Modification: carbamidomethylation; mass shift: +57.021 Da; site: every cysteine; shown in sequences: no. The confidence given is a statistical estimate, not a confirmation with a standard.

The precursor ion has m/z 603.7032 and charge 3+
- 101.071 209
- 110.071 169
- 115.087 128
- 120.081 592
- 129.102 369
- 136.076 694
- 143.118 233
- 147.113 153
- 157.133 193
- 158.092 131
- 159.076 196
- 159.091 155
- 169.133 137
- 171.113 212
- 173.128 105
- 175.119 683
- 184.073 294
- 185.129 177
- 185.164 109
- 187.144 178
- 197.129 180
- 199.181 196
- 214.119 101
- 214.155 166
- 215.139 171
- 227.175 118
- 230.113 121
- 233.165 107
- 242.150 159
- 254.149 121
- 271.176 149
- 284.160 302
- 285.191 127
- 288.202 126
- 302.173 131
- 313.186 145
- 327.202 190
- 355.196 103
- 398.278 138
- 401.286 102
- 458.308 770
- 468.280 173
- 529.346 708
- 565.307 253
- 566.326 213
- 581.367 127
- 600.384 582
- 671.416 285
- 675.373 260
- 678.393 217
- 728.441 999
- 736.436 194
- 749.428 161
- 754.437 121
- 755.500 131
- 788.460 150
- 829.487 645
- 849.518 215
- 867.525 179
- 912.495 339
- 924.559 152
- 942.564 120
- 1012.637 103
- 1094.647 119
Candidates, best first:
1. LGVGVGTLGLLTGAAAGIIR (confidence 99%)
Chemical formula: C81H145N23O23
Precursor mass error: -0.3 ppm
Backbone bonds with an ion: 13 of 19
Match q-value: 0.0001
Precursor neutral mass: 1808.088 Da
Ion assignments: 175.119 y(1) +R, 288.202 y(2) +I, 401.286 y(3) +I, 458.308 y(4) +G, 529.346 y(5) +A, 600.384 y(6) +A, 671.416 y(7) +A, 728.441 y(8) +G, 829.487 y(9) +T, 942.564 y(10) +L, 171.113 b(2) +LG, 327.202 b(4) +VG, 754.437 b(9), 867.525 b(10) +L, 158.092 y(1)-NH3, 271.176 y(2)-NH3, 924.559 y(10)-H2O, 1094.647 y(12)-H2O, 566.326 b(7)-H2O, 736.436 b(9)-H2O, 849.518 b(10)-H2O, 143.118 a(2), 159.076 GT internal, 187.144 TL-CO internal, 197.129 TL-H2O internal, 199.181 LL-CO internal, 214.119 GVG internal, 215.139 TL internal, 227.175 LL internal, 230.113 TGA internal, 242.150 AGI internal, 313.186 GVGV internal

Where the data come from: Sample species: Neurospora crassa. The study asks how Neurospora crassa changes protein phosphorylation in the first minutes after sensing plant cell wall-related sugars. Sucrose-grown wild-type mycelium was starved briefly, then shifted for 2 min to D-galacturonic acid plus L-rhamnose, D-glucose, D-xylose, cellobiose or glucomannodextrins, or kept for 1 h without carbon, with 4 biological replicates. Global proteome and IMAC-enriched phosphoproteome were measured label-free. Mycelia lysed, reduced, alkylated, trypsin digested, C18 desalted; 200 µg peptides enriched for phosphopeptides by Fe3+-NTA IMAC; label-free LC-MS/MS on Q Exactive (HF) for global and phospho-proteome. Experimental condition: strain: FGSC 2489; genotype: wild type; medium: Vogel's salts, pre-grown on 2% sucrose; treatment: glucomannodextrins; dose: 2 mM; time: 2 minute. The proteins were cleaved with trypsin.